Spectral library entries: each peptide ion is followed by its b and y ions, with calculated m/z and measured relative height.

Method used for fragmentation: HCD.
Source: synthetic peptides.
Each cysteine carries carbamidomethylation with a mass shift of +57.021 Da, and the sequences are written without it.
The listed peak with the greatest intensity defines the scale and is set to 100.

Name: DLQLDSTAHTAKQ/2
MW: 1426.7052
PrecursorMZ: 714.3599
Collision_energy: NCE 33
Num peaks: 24
147.076 46 y1
229.118 83 b2
275.171 32 y2
346.208 15 y3
357.177 100 b3
422.220 4 y8^2
447.256 24 y4
470.261 11 b4
479.733 3 y9^2
536.275 6 y10^2
584.315 32 y5
600.304 9 y11^2
641.325 1 b12^2
655.352 16 y6
656.846 4 y12^2
756.400 11 y7
843.432 31 y8
958.459 58 y9
981.464 5 b9
1071.543 48 y10
1082.511 5 b10
1153.548 3 b11
1199.601 8 y11
1281.643 3 b12

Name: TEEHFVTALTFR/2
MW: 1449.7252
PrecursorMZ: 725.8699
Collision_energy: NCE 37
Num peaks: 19
175.119 21 y1
231.098 22 b2
322.187 6 y2
360.140 4 b3
423.235 7 y3
497.199 28 b4
536.319 8 y4
546.303 13 y9^2
607.356 15 y5
610.825 1 y10^2
644.267 14 b5
675.346 1 y11^2
708.404 57 y6
743.336 3 b6
807.472 88 y7
915.421 2 b8
954.541 100 y8
1091.600 15 y9
1220.642 8 y10

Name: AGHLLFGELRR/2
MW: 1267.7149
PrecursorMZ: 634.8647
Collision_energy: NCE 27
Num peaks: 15
175.119 100 y1
266.125 84 b3
331.220 8 y2
379.209 67 b4
444.304 42 y3
492.293 59 b5
570.835 45 y9^2
599.346 23 y10^2
630.368 10 y5
639.361 40 b6
777.437 42 y6
825.425 30 b8
890.521 29 y7
1003.605 13 y8
1094.611 81 b10

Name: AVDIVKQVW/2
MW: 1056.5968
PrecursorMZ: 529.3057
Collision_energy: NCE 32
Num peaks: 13
171.113 98 b2
205.097 100 y1
286.140 98 b3
304.166 13 y2
330.197 20 y5^2
399.224 39 b4
432.224 12 y3
498.292 21 b5
560.319 51 y4
659.388 87 y5
754.446 57 b7
853.514 35 b8
887.499 70 y7

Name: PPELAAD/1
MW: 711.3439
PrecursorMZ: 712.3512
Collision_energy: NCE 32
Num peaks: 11
134.045 7 y1
195.113 13 b2
205.082 11 y2
276.119 4 y3
324.155 67 b3
389.203 6 y4
437.239 84 b4
508.277 100 b5
518.246 6 y5
579.314 73 b6
615.298 53 y6

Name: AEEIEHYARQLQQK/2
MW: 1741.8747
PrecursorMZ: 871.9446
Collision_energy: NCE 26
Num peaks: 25
147.113 3 y1
201.087 8 b2
275.171 25 y2
330.130 22 b3
403.230 14 y3
516.314 4 y4
572.256 11 b5
586.320 39 y9^2
644.373 7 y5
650.841 16 y10^2
670.833 4 b11^2
707.383 32 y11^2
709.315 20 b6
734.863 43 b12^2
771.905 42 y12^2
798.892 100 b13^2
800.474 11 y6
943.416 10 b8
1034.574 29 y8
1099.517 9 b9
1171.633 24 y9
1227.575 3 b10
1300.676 15 y10
1340.659 20 b11
1468.718 18 b12

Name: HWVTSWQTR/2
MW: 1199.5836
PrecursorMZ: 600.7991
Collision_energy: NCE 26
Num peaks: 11
175.119 1 y1
324.146 65 b2
404.225 1 y3
423.214 12 b3
524.262 1 b4
532.270 5 y8^2
590.305 4 y4
677.337 8 y5
778.384 39 y6
877.453 100 y7
1063.532 50 y8

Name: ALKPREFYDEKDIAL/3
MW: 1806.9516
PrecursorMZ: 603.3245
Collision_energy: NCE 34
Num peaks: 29
132.102 94 y1
185.128 60 b2
203.139 74 y2
283.692 3 b5^2
313.223 3 b3
316.223 4 y3
348.214 3 b6^2
421.748 3 b7^2
431.250 1 y4
503.279 4 b8^2
559.345 8 y5
560.793 17 b9^2
566.377 2 b5
625.314 18 b10^2
688.388 9 y6
689.362 19 b11^2
695.420 5 b6
746.875 100 b12^2
748.375 58 y12^2
803.415 18 y7
812.422 21 y13^2
838.936 4 b14^2
842.488 9 b7
868.965 2 y14^2
1005.552 7 b8
1120.579 26 b9
1249.621 17 b10
1377.716 2 b11
1492.743 2 b12

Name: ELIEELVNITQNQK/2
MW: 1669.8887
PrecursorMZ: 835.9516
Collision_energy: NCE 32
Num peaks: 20
147.113 6 y1
243.134 100 b2
275.171 6 y2
356.218 17 b3
389.214 33 y3
485.261 22 b4
517.273 18 y4
614.303 23 b5
618.321 69 y5
727.387 11 b6
731.405 23 y6
826.456 4 b7
845.448 81 y7
940.499 3 b8
944.516 60 y8
1053.583 4 b9
1057.600 37 y9
1186.643 27 y10
1315.685 35 y11
1428.769 9 y12

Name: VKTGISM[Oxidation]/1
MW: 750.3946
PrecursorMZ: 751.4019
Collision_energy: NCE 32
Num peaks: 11
166.053 31 y1
228.171 25 b2
253.085 100 y2
329.218 20 b3
366.169 9 y3
386.240 9 b4
423.191 12 y4
499.324 53 b5
524.238 53 y5
586.356 23 b6
652.333 17 y6

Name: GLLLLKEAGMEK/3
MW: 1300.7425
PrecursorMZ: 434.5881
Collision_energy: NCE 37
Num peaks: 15
147.113 52 y1
171.113 54 b2
276.155 34 y2
284.197 22 b3
396.700 28 y7^2
407.196 13 y3
453.242 16 y8^2
464.217 45 y4
509.784 8 y9^2
535.254 68 y5
566.326 2 y10^2
664.297 100 y6
792.392 80 y7
905.476 37 y8
1018.560 4 y9

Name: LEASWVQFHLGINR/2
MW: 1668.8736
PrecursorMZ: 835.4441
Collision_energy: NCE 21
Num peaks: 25
175.119 26 y1
243.134 24 b2
289.162 29 y2
314.171 14 b3
401.203 17 b4
459.267 74 y4
572.352 53 y5
587.282 22 b5
635.346 32 y10^2
678.862 49 y11^2
686.351 26 b6
709.410 58 y6
714.381 76 y12^2
778.902 28 y13^2
814.409 30 b7
856.479 66 y7
961.478 24 b8
984.537 100 y8
1083.606 70 y9
1098.537 33 b9
1211.621 28 b10
1269.685 15 y10
1356.717 17 y11
1381.726 15 b12
1495.769 13 b13

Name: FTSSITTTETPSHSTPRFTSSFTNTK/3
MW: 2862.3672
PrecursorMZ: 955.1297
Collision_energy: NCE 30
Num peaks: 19
147.113 4 y1
249.123 17 b2
362.203 11 y3
423.187 13 b4
536.271 2 b5
637.319 4 b6
693.854 4 y12^2
737.370 4 y13^2
805.900 4 y14^2
849.416 4 y15^2
897.942 53 y16^2
948.466 43 y17^2
1012.987 34 y18^2
1063.511 45 y19^2
1114.035 60 y20^2
1164.559 100 y21^2
1221.101 17 y22^2
1285.654 6 y11
1308.133 6 y24^2